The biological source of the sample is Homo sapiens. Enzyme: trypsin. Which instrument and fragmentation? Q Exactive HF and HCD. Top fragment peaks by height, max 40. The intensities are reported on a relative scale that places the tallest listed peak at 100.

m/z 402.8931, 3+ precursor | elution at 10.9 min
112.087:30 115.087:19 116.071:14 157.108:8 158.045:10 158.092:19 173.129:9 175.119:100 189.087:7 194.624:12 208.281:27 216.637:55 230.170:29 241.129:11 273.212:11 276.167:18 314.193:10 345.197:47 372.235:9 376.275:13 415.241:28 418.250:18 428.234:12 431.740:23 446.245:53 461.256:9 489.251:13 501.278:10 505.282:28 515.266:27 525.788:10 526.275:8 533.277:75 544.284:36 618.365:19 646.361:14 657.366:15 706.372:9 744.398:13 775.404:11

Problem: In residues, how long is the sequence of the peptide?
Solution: It contains 8 residues.

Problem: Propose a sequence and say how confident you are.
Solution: [TMT6plex]-DTSLETRR
How sure: 99%

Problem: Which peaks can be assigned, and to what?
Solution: y1 at 175.12, y3^2+ at 216.64, y7^2+ at 431.74, b1 at 345.20, b2 at 446.25, b3 at 533.28, b4 at 646.36, b5 at 775.40, y1-18 at 157.11, y1-17 at 158.09, y2-17 at 314.19, y3-17 at 415.24, y4-17 at 544.28, y5-17 at 657.37, y6-17 at 744.40, b2-18 at 428.23, b3-18 at 515.27, a2 at 418.25, a3 at 505.28, a4 at 618.37, int TS at 189.09, immonium R-17 at 112.09, tag ion at 230.17

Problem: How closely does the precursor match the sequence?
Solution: By calculation the m/z is 402.8928, which means an error of +0.6 ppm.

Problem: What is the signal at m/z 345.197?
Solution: Ion b1 is the peak at m/z 345.197: the first residue (D), charge 1+.

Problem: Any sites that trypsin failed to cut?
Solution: Missed sites: 1, after R7.

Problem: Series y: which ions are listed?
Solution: y1, y3 and y7.